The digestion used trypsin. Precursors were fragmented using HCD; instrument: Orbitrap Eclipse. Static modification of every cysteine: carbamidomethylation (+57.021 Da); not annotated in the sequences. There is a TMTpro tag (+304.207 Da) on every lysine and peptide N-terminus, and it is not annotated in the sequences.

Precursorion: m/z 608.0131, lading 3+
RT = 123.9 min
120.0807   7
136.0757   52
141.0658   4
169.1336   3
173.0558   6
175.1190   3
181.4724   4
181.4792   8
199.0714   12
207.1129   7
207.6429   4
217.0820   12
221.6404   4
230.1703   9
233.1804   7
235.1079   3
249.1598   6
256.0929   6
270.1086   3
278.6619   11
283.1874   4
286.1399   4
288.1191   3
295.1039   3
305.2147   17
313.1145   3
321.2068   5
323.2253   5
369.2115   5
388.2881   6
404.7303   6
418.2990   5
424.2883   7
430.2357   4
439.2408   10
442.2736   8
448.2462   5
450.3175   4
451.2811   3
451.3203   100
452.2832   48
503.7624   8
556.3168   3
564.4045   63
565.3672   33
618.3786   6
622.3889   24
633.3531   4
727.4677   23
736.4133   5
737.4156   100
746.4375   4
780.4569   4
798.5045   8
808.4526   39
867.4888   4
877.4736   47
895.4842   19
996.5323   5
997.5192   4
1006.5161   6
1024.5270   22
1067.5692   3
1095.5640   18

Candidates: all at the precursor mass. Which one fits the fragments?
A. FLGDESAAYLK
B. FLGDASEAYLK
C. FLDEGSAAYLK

B. Matched b and y ions: 10 for A, 12 for B and 8 for C.

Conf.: 99%
Ion assignments: Imm-F (120.08), Imm-Y (136.08), internal GD (173.06), internal SE-H2O (199.07), internal AY-CO (207.11), internal SE (217.08), internal AY (235.11), internal ASE-H2O (270.11), internal LGD (286.14), internal ASE (288.12), tag ion (305.21), a1 (424.29), y1 (451.32), b1 (452.28), y2 (564.40), b2 (565.37), b3 (622.39), y3 (727.47), b4 (737.42), a5 (780.46), y4 (798.50), b5 (808.45), a6 (867.49), b6-H2O (877.47), b6 (895.48), a7 (996.53), b7-H2O (1006.52), b7 (1024.53), a8 (1067.57), b8 (1095.56)